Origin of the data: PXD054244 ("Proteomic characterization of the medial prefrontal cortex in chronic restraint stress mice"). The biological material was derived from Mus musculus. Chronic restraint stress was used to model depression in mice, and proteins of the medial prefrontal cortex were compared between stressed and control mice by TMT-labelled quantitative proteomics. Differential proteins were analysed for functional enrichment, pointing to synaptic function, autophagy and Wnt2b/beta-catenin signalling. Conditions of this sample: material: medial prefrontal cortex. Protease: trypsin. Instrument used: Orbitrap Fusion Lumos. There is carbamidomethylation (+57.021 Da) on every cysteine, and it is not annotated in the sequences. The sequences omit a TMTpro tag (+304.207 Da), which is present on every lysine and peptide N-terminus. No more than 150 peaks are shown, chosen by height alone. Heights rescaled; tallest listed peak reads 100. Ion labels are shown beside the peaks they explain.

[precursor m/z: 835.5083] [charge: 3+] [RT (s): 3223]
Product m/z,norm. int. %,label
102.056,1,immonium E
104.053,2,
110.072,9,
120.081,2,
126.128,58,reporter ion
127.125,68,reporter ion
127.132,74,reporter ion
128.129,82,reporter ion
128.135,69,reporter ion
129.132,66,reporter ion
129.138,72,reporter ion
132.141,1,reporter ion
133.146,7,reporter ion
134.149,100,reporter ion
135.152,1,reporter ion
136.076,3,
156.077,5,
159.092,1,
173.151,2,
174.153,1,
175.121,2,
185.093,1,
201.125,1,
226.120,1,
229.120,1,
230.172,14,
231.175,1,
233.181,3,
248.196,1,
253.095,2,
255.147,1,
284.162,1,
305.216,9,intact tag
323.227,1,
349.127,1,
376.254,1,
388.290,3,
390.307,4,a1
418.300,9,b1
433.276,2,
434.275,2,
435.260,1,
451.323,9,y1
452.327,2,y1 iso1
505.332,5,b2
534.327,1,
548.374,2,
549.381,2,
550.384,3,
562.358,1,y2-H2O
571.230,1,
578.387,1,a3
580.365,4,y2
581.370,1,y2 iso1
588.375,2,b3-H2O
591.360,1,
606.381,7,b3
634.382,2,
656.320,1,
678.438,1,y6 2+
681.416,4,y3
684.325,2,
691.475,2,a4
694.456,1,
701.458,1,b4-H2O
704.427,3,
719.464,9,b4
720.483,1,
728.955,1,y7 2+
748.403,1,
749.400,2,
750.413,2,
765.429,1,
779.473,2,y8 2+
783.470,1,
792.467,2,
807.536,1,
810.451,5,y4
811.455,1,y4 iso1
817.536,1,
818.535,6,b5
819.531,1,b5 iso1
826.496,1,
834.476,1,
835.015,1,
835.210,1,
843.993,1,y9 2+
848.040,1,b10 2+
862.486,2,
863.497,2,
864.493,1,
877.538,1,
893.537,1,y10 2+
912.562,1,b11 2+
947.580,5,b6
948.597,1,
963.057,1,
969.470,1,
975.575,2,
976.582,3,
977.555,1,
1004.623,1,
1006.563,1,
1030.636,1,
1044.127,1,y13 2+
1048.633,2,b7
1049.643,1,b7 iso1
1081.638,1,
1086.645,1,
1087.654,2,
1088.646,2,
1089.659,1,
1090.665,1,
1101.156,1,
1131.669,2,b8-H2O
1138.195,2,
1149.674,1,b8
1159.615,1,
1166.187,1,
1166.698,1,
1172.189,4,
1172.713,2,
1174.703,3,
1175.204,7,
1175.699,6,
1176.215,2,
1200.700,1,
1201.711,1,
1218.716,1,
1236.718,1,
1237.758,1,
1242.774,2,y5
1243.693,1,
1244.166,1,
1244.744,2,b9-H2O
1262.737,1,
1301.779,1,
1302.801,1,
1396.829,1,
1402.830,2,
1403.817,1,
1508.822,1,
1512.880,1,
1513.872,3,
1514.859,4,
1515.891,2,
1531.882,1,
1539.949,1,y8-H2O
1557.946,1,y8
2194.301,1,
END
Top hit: LSTLVETTLKETEK (99%)
Formula: C93[13C]21H197N19[15N]6O35
Error: +4.0 ppm
Share of listed intensity explained: 80%
Taxon: Mus musculus
Neutral mass: 2503.503 Da